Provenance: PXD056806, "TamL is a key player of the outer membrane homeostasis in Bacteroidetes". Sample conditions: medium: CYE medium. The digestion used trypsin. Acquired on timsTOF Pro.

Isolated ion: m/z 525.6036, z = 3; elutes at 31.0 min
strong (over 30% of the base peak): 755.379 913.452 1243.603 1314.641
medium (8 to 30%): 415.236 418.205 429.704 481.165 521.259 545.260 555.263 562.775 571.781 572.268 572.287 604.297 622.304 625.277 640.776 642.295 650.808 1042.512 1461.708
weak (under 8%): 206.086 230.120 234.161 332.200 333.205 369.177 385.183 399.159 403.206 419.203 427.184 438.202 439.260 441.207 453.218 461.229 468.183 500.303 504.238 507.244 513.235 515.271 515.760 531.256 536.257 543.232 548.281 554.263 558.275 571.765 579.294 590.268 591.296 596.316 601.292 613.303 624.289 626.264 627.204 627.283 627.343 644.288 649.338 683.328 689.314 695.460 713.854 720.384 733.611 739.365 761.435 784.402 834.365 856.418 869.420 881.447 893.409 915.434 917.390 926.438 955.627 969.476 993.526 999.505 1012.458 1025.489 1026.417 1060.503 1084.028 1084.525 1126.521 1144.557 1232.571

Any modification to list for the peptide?
Yes. Mods: deamidation on N13.

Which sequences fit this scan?
IFATTQGTLSHAN[Deamidated]GR [0.85]

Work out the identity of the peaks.
b(3)	332.200
b(4)-H2O	415.236
y(4)	418.205
y(10)++	521.259
y(5)	555.263
y(11)-H2O++	562.775
y(11)++	571.781
y(11)++ 13C	572.287
y(12)-H2O++	613.303
y(12)++	622.304
y(6)-H2O	624.289
y(6)	642.295
y(7)	755.379
y(9)	913.452
y(12)	1243.603
y(13)	1314.641
y(14)	1461.708

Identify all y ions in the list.
y4, y5, y6, y7, y9, y10, y11, y12, y13 and y14.

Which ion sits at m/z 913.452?
m/z 913.452 is identified as y(9), representing the last 9 residues (GTLSHANGR), charge 1+.

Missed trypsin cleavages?
None.

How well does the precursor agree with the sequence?
The computed m/z is 525.6022; the error is therefore +2.6 ppm.